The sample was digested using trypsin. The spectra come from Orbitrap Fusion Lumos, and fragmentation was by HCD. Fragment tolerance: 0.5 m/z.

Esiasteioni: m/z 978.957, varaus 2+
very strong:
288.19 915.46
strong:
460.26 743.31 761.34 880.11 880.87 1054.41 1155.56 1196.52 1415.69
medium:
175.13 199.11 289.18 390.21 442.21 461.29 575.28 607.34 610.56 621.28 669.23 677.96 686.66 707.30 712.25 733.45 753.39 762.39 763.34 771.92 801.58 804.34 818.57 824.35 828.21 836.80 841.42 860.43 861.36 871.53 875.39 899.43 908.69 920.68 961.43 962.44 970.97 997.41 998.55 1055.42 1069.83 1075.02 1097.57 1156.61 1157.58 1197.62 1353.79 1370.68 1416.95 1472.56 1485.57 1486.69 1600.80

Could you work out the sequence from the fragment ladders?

The 2+ precursor ion, m/z 978.957, has neutral mass 1955.899 Da.

y series (read from the C-terminus; start 19.018, water plus a proton):
y1 175.13: +156.11 = R
y2 288.19: +113.06 = L/I
y4 460.26: +172.07 = a gap (could be A + T, or D + G, in either order)
y5 575.28: +115.02 = D
y6 761.34: +186.06 = W
y7 860.43: +99.09 = V
y8 997.41: +136.98 = H
y9 1054.41: +57.00 = G
y10 1155.56: +101.15 = T
y12 1370.68: +215.12 = a gap (could be K/Q + S, or N + T, in either order)
y13 1485.57: +114.89 = D
y14 1600.80: +115.23 = D
Gap from the last y ion to MH+: 356.11 = residues not identified by this step

b series, reading in from the N-terminus, initial value a proton (1.007):
b2 199.11: +198.10 = a gap (could be P + T, or V + V, in either order)
b ion 1097.57: +898.46 = residues not identified by this step
b ion 1196.52: +98.95 = V

From b 199.11, y 1600.80 and the neutral mass: 158.00 = a gap (could be A + S, or G + T, in either order)

Reading, N- to C-terminus: <gap 198.10><gap 158.00>DD<gap 215.12>TGHVWD<gap 172.07>LR (unresolved stretches are given as masses). Any L could be I.

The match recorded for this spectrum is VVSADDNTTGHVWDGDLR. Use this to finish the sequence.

198.10 Da is VV, whose residues add up to 198.137.
158.00 Da is SA, whose residues add up to 158.069.
215.12 Da is NT, whose residues add up to 215.091.
172.07 Da is GD, whose residues add up to 172.048.
The peptide's calculated mass is 1955.897 Da.

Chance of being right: 99%
Fragment annotation: 288.19 is y2; 761.34 is y6; 1155.56 is y10; 460.26 is y4; 743.31 is y13++ or y6-H2O; 880.11 is y16++; 1054.41 is y9; 1196.52 is b12; 1600.80 is y14; 1156.61 is y10 isotope; 199.11 is b2; 1097.57 is b11; 1197.62 is b12 isotope; 1370.68 is y12; 762.39 is y6 isotope; 442.21 is y4-H2O; 860.43 is y7; 1055.42 is y9 isotope; 1485.57 is y13; 575.28 is y5; 997.41 is y8; 175.13 is y1; 875.39 is a9